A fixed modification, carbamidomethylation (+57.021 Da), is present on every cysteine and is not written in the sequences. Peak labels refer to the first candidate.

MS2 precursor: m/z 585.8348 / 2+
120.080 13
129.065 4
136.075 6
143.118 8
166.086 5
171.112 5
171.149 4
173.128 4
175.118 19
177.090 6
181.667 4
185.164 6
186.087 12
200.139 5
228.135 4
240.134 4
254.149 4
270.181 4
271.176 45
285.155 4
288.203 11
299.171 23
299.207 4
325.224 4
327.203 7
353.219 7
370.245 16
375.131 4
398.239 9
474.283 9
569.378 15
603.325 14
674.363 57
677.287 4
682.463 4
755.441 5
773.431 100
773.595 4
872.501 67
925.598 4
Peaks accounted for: 175.12 (y1), 288.20 (y2), 474.28 (y3), 603.33 (y4), 674.36 (y5), 773.43 (y6), 872.50 (y7), 129.07 (b2), 186.09 (b3), 299.17 (b4), 398.24 (b5), 271.18 (y2-NH3), 370.25 (a5), 143.12 (int. GL-CO), 171.11 (int. GL), 228.14 (int. GGL), 270.18 (int. GLV), 327.20 (int. GGLV)
Likeliest peptide: AGGLVVAEWIR [very high]
PTMs: none
Theoretical neutral mass: 1169.6557 Da
Precursor error: -0.6 ppm
Source protein: Probable peptidoglycan biosynthesis protein MviN (mviN, P9WJK3)
Position in protein: 781-791
Precursor neutral mass: 1169.655 Da
Residues whose order the peaks leave open: A1-G2

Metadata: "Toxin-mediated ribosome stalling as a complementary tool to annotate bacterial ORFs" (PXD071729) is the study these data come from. The sample originates from Mycobacterium tuberculosis H37Rv. The protease here was trypsin. Measured on Orbitrap Eclipse.